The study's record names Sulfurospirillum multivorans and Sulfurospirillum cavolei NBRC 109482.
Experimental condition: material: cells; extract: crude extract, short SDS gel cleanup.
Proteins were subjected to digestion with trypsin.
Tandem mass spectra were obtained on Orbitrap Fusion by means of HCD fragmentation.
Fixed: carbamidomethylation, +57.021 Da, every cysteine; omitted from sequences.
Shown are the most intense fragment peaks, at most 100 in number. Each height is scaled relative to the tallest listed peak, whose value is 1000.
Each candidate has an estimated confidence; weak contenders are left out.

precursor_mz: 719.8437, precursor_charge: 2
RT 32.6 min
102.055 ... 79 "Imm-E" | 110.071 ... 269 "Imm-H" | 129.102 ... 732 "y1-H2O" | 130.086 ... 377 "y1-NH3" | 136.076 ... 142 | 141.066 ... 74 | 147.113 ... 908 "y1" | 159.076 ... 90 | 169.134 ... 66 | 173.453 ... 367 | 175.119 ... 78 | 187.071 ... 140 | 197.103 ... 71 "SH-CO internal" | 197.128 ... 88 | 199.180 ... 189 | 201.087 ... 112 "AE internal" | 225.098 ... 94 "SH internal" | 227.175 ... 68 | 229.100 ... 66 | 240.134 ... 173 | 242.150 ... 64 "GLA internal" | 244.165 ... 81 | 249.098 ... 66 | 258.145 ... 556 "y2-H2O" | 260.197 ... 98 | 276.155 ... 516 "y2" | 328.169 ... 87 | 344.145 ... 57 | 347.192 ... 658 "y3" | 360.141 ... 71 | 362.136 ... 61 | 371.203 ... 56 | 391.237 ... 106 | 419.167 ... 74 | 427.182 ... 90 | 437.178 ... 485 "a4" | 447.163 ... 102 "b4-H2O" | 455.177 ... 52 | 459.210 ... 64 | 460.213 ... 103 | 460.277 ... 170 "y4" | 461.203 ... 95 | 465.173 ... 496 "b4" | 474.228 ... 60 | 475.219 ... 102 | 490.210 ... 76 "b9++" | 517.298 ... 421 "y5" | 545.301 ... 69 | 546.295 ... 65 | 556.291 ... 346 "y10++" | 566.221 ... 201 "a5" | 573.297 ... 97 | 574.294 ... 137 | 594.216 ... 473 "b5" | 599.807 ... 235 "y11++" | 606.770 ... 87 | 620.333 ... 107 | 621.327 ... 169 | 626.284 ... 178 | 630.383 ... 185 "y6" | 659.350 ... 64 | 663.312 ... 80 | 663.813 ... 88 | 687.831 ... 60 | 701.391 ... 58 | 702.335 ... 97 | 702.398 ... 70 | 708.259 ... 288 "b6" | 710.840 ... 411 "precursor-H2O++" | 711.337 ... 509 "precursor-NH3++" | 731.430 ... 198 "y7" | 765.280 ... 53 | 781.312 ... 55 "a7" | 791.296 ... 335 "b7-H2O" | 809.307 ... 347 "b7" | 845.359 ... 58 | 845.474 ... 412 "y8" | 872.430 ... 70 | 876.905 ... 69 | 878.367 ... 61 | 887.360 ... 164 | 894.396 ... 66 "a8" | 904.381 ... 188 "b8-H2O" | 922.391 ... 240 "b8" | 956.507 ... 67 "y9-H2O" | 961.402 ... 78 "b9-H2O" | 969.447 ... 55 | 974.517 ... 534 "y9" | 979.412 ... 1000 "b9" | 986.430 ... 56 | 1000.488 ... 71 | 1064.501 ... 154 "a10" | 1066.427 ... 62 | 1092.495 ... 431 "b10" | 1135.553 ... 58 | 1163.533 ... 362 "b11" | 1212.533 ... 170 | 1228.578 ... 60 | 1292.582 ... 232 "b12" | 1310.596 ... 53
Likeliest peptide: (-17.03)-QESHENTLGLAEK - 99%
PTMs: cyclisation to pyroglutamate on the N-terminus | Formula: C60H95N17O24 | Calculated mass: 1437.6736 Da | Precursor error: -0.5 ppm | Protein: Uncharacterized protein (SMUL_1041, A0AA86AMG5) | Taxon: Sulfurospirillum multivorans | Observed mass: 1437.673 Da | Residues the ladder does not order: Q1-E2
Likely co-fragmented peptide: ILNEMRDQYEK/2 at m/z 719.86, with 227.175 is b2; 872.430 is b7; 969.447 is y7; 1000.488 is b8; 1212.533 is y9